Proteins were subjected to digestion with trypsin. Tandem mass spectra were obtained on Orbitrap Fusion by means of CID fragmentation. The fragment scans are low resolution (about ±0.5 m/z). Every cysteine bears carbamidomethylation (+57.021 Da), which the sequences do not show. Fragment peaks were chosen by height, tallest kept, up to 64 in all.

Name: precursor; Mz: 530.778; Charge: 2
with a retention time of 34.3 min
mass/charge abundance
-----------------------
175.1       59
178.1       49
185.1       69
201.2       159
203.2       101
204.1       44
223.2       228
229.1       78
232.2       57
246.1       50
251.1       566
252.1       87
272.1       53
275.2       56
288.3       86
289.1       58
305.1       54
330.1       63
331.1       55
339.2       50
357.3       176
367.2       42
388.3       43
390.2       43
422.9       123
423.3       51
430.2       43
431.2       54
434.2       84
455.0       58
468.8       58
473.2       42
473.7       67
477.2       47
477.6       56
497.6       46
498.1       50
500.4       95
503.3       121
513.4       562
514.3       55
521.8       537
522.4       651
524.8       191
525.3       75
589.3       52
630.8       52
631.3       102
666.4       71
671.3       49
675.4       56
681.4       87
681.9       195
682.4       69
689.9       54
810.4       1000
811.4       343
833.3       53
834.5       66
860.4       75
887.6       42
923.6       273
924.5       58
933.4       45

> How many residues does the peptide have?
Length: 9 residues.

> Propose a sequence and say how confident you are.
HLGSYLTNR
Posterior probability: 99%

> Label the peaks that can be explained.
175.1 -> y1; 390.2 -> y3; 503.3 -> y4; 666.4 -> y5; 810.4 -> y7; 923.6 -> y8; 251.1 -> b2; 671.3 -> b6; 272.1 -> y2-NH3; 223.2 -> a2; 367.2 -> a4; 521.8 -> prec-H2O++; 811.4 -> y7 isotope; 924.5 -> y8 isotope

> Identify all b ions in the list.
b2 and b6.